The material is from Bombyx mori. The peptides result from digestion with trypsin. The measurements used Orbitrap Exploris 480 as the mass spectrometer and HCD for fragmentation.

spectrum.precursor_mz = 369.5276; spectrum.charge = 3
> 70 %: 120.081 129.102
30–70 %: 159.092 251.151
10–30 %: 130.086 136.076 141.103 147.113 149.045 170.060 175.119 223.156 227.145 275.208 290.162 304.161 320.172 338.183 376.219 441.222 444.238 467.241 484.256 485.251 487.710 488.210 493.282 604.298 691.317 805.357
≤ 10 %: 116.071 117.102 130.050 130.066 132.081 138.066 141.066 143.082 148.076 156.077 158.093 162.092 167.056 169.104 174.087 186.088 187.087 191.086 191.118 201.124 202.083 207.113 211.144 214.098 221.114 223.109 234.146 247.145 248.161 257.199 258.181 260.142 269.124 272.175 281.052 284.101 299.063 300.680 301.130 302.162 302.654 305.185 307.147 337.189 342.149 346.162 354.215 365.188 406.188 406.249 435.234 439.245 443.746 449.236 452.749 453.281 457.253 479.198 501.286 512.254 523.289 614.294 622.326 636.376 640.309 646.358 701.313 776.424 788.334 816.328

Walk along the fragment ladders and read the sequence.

Charge 3+ and m/z 369.5276 put the neutral mass of the precursor at 1105.561 Da.

y-ion ladder, read starting at the C-terminus, from H2O plus a proton (19.018):
y1 147.113: +128.095 = K
y2 275.208: +128.095 = K
y3 406.249: +131.041 = M
y4 493.282: +87.033 = S
y5 622.326: +129.044 = E
Between the last y ion and the whole peptide (MH+): 484.24 = a gap, not read here

The b ladder begins at 1.007 (a proton) and is read from the N-terminus:
b2 251.151: +250.144 = possibly H + L/I
b3 338.183: +87.032 = S
b4 485.251: +147.068 = F
b5 614.294: +129.043 = E

What the steps support is <gap 250.144>SFESMKK; they leave the rest open.

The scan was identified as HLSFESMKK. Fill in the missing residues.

The gap of 250.144 is HL, calculated 250.143.
Whole peptide: calculated 1105.559 Da, measured 1105.561.

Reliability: confident, 99%
Peak identities:
120.081  F immonium
129.102  y1-H2O
130.086  y1-NH3
147.113  y1
223.156  a2
247.145  y4²⁺
251.151  b2
257.199  y2-H2O
258.181  y2-NH3
275.208  y2
320.172  b3-H2O
338.183  b3
406.249  y3
457.253  a4
467.241  b4-H2O
485.251  b4
493.282  y4
614.294  b5
622.326  y5